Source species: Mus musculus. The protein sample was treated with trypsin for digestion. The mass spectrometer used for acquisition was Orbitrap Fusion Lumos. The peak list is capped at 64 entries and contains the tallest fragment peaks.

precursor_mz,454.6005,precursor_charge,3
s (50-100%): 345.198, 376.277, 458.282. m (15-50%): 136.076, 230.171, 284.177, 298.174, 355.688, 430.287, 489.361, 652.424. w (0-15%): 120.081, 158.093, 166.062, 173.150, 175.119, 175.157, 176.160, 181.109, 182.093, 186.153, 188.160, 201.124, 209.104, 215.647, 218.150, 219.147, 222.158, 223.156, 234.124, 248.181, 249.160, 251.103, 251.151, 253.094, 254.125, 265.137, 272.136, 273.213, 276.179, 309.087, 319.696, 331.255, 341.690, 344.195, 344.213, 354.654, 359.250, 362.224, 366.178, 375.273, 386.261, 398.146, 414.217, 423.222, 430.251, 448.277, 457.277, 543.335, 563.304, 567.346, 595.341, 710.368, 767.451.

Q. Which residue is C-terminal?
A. Lysine [K].

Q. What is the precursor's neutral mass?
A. The m/z less the proton mass (1.00728), all multiplied by 3, is 1360.780 Da.

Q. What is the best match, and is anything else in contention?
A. [+229.1629]-DIHDYIK[+229.1629]
Posterior probability: 0.98

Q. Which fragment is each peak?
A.
ion	m/z
y1	376.28
y2	489.36
y3	652.42
y4	767.45
b1	345.20
b2	458.28
b3	595.34
b3^2	298.17
b4	710.37
b4^2	355.69
y1-NH3	359.25
a2	430.29
a3	567.35
internal IH-CO	223.16
internal IH	251.15
internal HD	253.09
internal IHD	366.18
Y immonium	136.08
cleaved tag	230.17

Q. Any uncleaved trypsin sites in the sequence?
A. No site was missed.

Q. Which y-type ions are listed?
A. y1, y2, y3 and y4.